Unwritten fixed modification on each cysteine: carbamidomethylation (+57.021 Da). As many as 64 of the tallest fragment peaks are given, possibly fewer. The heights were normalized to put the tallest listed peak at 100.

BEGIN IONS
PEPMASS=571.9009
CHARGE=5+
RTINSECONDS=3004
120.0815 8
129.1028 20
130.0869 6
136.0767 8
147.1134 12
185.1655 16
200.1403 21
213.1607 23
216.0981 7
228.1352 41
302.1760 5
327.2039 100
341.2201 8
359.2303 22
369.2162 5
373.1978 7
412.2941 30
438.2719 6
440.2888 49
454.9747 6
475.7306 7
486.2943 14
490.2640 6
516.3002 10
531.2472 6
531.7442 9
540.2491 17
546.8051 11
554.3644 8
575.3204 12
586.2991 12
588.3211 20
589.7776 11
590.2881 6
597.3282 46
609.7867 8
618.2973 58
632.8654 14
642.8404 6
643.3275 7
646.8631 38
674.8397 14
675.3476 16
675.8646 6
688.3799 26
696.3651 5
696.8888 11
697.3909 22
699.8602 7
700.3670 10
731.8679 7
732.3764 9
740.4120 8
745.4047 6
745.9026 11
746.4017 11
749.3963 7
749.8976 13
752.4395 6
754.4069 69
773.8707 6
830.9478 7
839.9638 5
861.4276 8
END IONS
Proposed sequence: DSRIRFGFLTVTNLGVENM[Oxidation]NHYKK
Confidence in the match: 0.99
Close rivals: nothing close
PTMs: oxidation on M19; Molecular formula: C126H199N37O37S; Calculated monoisotopic mass: 2854.4548 Da; Explained intensity: 60%; Source protein: Tyrosine-protein phosphatase non-receptor type 9 (PTPN9, P43378); Location: 421-444; Species: Homo sapiens; Neutral mass: 2854.468 Da
Interpreted peaks: immonium F = 120.0815, y1-18 = 129.1028, y1-17 = 130.0869, immonium Y = 136.0767, y1 = 147.1134, NL-28 internal = 200.1403, TN internal = 216.0981, NL internal = 228.1352, y3 = 438.2719, y7^2+ = 475.7306, b8^2+ = 490.2640, y8-18^2+ = 531.2472, y8-17^2+ = 531.7442, y8^2+ = 540.2491, b9^2+ = 546.8051, y10-64^2+ = 586.2991, b10-18^2+ = 588.3211, y9^2+ = 589.7776, b10^2+ = 597.3282, y10-17^2+ = 609.7867, y10^2+ = 618.2973, y11-64^2+ = 642.8404, b11^2+ = 646.8631, y11^2+ = 674.8397, y17^3+ = 675.3476, b12-18^2+ = 688.3799, b12^2+ = 697.3909, y12-64^2+ = 699.8602, y12-64^2+ isotope = 700.3670, y12^2+ = 731.8679, y12^2+ isotope = 732.3764, b13-18^2+ = 745.4047, b13-17^2+ = 745.9026, b13-17^2+ isotope = 746.4017, b13^2+ = 754.4069, y13-17^2+ = 773.8707, b15-17^2+ = 830.9478

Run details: The sample was taken from Homo sapiens. Proteins were digested with trypsin. How were the ions fragmented? By HCD.